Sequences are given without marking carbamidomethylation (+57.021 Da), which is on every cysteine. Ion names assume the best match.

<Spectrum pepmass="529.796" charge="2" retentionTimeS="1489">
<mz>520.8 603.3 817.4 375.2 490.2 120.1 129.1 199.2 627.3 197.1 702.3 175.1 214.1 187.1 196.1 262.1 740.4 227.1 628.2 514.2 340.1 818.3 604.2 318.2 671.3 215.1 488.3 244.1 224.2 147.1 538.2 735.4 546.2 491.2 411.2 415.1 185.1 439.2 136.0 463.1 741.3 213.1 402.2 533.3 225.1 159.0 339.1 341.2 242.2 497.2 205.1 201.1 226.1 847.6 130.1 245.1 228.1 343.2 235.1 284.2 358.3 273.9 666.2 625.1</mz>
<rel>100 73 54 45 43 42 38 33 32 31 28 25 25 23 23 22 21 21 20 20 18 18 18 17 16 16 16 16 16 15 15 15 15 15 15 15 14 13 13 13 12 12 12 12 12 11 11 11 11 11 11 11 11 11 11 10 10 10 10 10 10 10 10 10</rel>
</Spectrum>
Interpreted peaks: y1 = 175.1, a2 = 214.1, b2-H2O = 224.2, b2 = 242.2, y2-H2O = 244.1, y2 = 262.1, b3-H2O = 339.1, b3-NH3 = 340.1, y3 = 375.2, b4-NH3 = 439.2, y4 = 490.2, y4 iso1 = 491.2, prec-H2O^2 = 520.8, y5 = 603.3, y5 iso1 = 604.2, y6 = 702.3, y7 = 817.4, y7 iso1 = 818.3
Shortlist:
1. QLDVLDLSR (99%)
Share of listed intensity explained: 43%
Observed mass: 1057.577 Da
Residues whose order the peaks leave open: Q1-L2

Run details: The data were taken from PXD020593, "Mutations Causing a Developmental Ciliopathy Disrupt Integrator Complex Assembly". Organisms in this study: Drosophila melanogaster and Homo sapiens. The study identifies INTS13 germline variants in families with an oral-facial-digital ciliopathy and tests how they affect Integrator complex assembly. These runs are affinity pull-downs from nuclear extracts of S2 cells expressing tagged wild-type INTS13, the two patient-derived INTS13 variants, or INTS15, compared with control pull-downs, to identify co-purifying Integrator subunits. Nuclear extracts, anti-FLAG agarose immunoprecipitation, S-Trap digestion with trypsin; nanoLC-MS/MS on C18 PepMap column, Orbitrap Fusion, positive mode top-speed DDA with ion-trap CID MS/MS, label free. Conditions of this sample: strain: S2. Proteins were cut into peptides with trypsin. Acquisition instrument: Orbitrap Fusion. Expect fragment mass errors of up to 0.5 m/z.